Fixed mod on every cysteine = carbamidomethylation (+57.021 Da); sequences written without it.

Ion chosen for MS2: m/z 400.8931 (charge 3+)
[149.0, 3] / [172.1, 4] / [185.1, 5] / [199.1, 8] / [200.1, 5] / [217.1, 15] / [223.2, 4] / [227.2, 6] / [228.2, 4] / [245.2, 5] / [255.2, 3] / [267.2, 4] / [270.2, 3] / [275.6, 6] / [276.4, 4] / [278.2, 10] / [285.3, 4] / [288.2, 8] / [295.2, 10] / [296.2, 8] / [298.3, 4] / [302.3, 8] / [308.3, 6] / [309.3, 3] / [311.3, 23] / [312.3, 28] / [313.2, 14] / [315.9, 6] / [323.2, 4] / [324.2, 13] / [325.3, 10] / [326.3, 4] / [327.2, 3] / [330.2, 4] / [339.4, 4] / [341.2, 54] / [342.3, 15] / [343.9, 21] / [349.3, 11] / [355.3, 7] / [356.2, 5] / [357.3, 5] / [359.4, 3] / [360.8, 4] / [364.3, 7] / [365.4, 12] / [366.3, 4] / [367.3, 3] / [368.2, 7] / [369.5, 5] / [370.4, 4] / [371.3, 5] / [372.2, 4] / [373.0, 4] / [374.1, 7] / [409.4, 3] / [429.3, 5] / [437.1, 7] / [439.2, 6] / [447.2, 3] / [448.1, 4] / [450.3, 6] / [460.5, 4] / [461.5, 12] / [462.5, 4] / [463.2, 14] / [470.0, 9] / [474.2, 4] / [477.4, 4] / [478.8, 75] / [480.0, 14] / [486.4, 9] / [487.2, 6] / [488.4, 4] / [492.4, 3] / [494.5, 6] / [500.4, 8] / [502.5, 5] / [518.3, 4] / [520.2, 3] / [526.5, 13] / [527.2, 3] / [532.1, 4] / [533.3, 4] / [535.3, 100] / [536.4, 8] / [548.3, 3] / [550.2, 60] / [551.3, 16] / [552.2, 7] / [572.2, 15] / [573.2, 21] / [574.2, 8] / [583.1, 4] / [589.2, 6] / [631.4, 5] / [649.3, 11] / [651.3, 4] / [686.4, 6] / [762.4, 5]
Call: MLGHLVSNAPR[Label:13C(6)]
Reliability: confident, 99%
PTMs: a heavy SILAC label on R11
Chemical formula: C45[13C]6H87N17O14S
Precursor error: +2.9 ppm
Bond coverage: 9 of 10
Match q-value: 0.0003
Source protein: Serine/threonine-protein kinase mTOR (MTOR, P42345)
Measured neutral mass: 1199.657 Da
Stretches of unproven order: P10-R11
Ions assigned: y2 = 278.2, y3 = 349.3, y4 = 463.2, y5 = 550.2, y6 = 649.3, y7 = 762.4, y9 2+ = 478.8, y10 2+ = 535.3, b2 = 245.2, b3 = 302.3, b4 = 439.2, b6 = 651.3, y10-H2O 2+ = 526.5, a2 = 217.1, y5 13C = 551.3

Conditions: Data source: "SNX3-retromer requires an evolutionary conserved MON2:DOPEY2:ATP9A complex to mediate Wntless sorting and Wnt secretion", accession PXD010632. Species sampled: Homo sapiens. SILAC-labelled (light/medium/heavy) RPE-1 cells lysed in NP40 buffer; GFP nanotrap immunoisolation; pooled beads eluted in LDS buffer; SDS-PAGE separation; LC-MS/MS on LTQ Orbitrap Velos. Experimental condition: strain: RPE-1; material: cell lysate; extract: GFP nanotrap immunoprecipitation; silac channels: GFP (light), GFP-SNX3 (medium), GFP-SNX12 (heavy). Enzyme used for proteolysis: trypsin. The spectra come from LTQ Orbitrap Velos, and fragmentation was by CID. Low-resolution MS/MS; allow 0.5 m/z on fragment masses.